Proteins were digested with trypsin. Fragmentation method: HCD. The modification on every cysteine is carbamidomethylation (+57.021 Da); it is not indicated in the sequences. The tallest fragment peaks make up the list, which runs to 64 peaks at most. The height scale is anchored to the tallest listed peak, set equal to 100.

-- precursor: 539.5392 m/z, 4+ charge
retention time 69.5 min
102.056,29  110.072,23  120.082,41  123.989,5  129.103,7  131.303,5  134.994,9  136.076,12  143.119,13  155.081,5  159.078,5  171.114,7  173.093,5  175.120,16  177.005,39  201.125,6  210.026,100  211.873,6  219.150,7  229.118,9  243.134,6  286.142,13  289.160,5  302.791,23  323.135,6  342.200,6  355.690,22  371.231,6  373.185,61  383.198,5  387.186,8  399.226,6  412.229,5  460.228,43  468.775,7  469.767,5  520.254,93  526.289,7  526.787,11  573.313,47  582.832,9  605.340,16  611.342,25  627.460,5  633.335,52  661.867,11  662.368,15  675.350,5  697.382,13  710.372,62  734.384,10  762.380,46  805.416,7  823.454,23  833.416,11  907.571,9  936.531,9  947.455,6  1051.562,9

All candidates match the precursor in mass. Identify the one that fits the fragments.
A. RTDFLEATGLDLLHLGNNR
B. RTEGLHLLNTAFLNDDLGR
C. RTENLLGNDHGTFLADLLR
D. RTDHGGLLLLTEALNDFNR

A = RTDFLEATGLDLLHLGNNR. Matched b and y ion counts: 21 for A, 2 for B, 2 for C and 5 for D.

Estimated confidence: 99%
Identified fragments:
immonium E	102.056
immonium H	110.072
immonium F	120.082
int(GL-CO)	143.119
int(AT-H2O)	155.081
int(TG)	159.078
int(GL)	171.114
int(AT)	173.093
y1	175.120
int(LD-CO)	201.125
int(LD)	229.118
int(LE)	243.134
int(GLD)	286.142
y2	289.160
y6²⁺	355.690
b3	373.185
int(TGLD)	387.186
int(GLDL)	399.226
y7²⁺	412.229
y4	460.228
y8²⁺	468.775
b4	520.254
y9²⁺	526.289
y5	573.313
y10²⁺	582.832
a5	605.340
y11²⁺	611.342
b5	633.335
y12²⁺	661.867
y12²⁺ 13C	662.368
y13²⁺	697.382
y6	710.372
a6	734.384
b6	762.380
y7	823.454
b7	833.416
y8	936.531
y9	1051.562